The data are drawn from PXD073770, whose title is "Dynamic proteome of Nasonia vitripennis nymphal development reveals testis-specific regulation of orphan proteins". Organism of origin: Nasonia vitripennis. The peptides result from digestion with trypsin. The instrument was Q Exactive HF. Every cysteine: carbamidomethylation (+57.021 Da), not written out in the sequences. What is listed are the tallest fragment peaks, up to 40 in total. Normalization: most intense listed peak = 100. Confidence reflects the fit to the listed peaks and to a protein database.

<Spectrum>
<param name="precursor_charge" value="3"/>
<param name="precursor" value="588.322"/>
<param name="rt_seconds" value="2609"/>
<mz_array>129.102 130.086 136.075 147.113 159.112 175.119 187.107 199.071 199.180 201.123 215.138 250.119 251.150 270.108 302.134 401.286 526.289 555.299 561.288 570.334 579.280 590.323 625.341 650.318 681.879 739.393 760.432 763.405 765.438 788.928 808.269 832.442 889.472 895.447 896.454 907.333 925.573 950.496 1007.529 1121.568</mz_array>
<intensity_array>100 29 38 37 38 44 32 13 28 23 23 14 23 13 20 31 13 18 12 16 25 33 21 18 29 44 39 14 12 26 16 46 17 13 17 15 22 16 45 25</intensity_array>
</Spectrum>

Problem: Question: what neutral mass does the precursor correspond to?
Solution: The m/z less the proton mass (1.00728), all multiplied by 3, is 1761.944 Da.

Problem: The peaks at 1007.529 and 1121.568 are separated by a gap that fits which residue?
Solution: They sit 114.039 apart, and that matches asparagine (N) (residue mass 114.043).

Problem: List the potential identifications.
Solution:
1. VSVDIKNPAYREPFK (99%)

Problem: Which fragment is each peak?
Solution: 129.10 = y1-H2O; 130.09 = y1-NH3; 136.08 = immonium Y; 147.11 = y1; 159.11 = a2; 187.11 = b2; 302.13 = internal SVD; 526.29 = y13(3+); 555.30 = y14(3+); 561.29 = y9(2+); 625.34 = y10(2+); 681.88 = y11(2+); 739.39 = y12(2+); 788.93 = y13(2+); 832.44 = y14(2+); 1007.53 = y8; 1121.57 = y9